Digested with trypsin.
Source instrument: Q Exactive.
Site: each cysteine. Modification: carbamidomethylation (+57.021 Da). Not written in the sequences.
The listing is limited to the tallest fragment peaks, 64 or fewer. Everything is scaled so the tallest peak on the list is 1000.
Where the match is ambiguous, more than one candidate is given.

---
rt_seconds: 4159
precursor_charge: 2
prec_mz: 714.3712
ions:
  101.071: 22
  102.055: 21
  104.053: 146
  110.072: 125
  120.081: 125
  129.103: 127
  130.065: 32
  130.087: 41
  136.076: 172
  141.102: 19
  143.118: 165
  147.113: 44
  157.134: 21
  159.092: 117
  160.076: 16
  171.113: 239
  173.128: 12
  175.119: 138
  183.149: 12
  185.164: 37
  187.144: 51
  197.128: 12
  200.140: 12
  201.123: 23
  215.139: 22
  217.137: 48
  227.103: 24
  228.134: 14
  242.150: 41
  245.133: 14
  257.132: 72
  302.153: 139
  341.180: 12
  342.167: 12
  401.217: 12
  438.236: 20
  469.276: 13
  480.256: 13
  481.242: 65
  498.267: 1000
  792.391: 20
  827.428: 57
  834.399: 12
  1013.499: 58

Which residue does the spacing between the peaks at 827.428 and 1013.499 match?
They sit 186.071 apart, and that matches tryptophan (W) (residue mass 186.079).

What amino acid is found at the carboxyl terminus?
R (arginine).

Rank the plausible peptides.
AVMLWTLDPPER [secure, 99%]

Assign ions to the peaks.
  102.06 imm. E
  104.05 imm. M
  143.12 a2
  159.09 imm. W
  171.11 b2
  175.12 y1
  187.14 TL-CO internal
  197.13 TL-H2O internal
  215.14 TL internal
  217.14 ML-CO internal
  227.10 PE internal
  245.13 ML internal
  302.15 b3
  401.22 y3
  480.26 y4-H2O
  481.24 y4-NH3
  498.27 y4
  827.43 y7
  1013.50 y8

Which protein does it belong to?
Annexin D2 (ANN2, Q9XEE2), residues 76 to 87 (other genes whose proteins hold it: 3).

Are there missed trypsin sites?
Count: 0.